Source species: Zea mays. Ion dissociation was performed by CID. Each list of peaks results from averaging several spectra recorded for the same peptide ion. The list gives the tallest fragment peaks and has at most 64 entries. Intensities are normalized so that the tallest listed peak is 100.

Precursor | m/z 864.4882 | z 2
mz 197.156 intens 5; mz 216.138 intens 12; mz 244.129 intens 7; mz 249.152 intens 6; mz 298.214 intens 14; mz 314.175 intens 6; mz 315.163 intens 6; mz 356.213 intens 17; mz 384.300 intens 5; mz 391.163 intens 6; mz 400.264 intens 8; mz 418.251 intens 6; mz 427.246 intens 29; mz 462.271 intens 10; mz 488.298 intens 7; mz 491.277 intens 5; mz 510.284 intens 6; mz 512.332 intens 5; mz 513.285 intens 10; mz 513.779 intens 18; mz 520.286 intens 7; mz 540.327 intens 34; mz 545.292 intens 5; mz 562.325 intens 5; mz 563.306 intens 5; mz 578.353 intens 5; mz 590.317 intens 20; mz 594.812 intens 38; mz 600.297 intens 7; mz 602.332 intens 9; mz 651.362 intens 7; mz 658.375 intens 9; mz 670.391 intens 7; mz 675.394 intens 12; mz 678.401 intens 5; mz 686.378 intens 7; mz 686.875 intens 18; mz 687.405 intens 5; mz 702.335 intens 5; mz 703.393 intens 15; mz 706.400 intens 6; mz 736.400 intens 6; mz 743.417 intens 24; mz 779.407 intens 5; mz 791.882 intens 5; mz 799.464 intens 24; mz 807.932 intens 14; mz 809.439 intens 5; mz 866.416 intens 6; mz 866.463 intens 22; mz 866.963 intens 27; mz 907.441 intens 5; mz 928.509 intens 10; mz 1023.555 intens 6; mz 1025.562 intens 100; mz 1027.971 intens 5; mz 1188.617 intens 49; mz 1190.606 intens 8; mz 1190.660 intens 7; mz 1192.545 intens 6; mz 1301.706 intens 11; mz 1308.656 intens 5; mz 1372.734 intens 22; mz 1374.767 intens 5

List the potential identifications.
- LEIAIYPELQASKPR [99%]

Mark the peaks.
1025.56 → y9
1188.62 → y10
594.81 → y10++
540.33 → b5
427.25 → b4
743.42 → y13++
799.46 → y7
1372.73 → y12
686.88 → y12++
356.21 → b3
703.39 → b6
298.21 → internal IAI
807.93 → y14++
675.39 → a6
1301.71 → y11
513.29 → y9++
928.51 → y8
400.26 → y3
686.38 → y6
651.36 → y11++
512.33 → a5

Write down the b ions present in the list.
b3, b4, b5 and b6.

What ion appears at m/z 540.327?
Identity of m/z 540.327: b5 - the first 5 residues (LEIAI), charge 1+.